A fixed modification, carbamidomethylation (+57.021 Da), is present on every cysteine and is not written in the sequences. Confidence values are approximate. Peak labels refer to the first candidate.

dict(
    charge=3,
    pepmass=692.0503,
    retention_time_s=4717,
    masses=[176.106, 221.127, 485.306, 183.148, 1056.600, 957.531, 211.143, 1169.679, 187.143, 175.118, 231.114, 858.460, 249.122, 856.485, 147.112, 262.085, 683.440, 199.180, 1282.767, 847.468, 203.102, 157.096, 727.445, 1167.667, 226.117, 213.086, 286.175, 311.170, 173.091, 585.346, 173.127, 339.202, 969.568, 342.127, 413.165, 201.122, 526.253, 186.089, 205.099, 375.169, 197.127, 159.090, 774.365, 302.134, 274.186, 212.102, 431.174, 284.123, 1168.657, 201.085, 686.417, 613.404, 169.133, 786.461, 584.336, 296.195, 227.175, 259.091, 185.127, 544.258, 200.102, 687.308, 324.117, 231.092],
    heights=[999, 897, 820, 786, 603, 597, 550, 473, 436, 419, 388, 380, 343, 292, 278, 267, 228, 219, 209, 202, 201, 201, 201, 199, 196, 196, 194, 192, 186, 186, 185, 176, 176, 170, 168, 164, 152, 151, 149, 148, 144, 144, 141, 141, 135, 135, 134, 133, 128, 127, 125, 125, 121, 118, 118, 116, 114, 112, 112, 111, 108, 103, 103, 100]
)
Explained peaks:
mz,ion
147.112,y1
485.306,y5
613.404,y6
727.445,y7
856.485,y8
969.568,y9
1056.600,y10
1169.679,y11
585.346,y11^2
1282.767,y12
249.122,b2
231.114,b2-H2O
774.365,b7-H2O
221.127,a2
226.117,internal-PGA
284.123,internal-ETA-H2O
286.175,internal-TAL
302.134,internal-ETA
339.202,internal-PGAL
431.174,internal-EETA
Likeliest peptide: FTEETALILSLENKPGALK - 0.99
PTMs: none
Elemental formula: C94H156N22O30
Monoisotopic mass: 2073.1358 Da
Error: -3.2 ppm
Bonds covered: 10 of 18
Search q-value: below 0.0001

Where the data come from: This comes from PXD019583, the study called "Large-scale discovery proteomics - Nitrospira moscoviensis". Origin (species): Nitrospira moscoviensis. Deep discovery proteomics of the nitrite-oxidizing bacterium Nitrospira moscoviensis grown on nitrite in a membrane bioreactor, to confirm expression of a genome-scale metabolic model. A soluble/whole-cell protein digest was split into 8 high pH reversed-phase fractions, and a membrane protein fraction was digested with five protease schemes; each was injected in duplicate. Digestion protease: trypsin. Instrument = Q Exactive.